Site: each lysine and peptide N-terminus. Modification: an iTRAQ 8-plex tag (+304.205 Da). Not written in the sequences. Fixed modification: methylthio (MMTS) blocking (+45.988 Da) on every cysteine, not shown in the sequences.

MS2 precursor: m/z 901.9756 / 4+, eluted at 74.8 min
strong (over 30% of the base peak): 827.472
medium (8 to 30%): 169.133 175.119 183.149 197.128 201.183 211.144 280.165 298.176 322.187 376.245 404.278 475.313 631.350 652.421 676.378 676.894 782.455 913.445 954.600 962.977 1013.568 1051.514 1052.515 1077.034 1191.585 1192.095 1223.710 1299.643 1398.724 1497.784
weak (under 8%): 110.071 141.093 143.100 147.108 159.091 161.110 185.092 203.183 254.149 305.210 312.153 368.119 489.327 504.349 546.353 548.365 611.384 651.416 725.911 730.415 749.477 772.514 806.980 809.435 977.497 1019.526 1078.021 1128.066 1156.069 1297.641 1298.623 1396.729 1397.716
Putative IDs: {"AVAMSATDGLMRGMEVIDTGAPLSVPVGGATLGR": "90%"}
Mods: only the fixed ones
Molecular formula: C146[13C]7H262N43[15N]O49S3
Calculated mass: 3603.8730 Da
Error: +0.1 ppm
Explained intensity: 49%
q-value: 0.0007
Fragment matches:
175.12 y1
631.35 y7
730.42 y8
827.47 y9
1013.57 y11
1223.71 y13
676.38 y15(2+)
376.25 b1
475.31 b2
546.35 b3
913.45 b15(2+)
962.98 b16(2+)
1019.53 b17(2+)
1077.03 b18(2+)
1156.07 b20(2+)
1191.59 b21(2+)
254.15 PVG internal
280.17 PLS-H2O internal
298.18 PLS internal
305.21 tag ion
1192.10 b21(2+) iso1

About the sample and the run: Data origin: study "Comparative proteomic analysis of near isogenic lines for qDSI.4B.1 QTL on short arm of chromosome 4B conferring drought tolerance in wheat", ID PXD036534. Species sampled: Triticum aestivum. The sample: strain: near-isogenic line pair qDSI.4B.1-8; material: flag leaf; time: 7 days after anthesis; fraction: 8. The peptides come from proteins digested with trypsin. Source instrument: Q Exactive HF.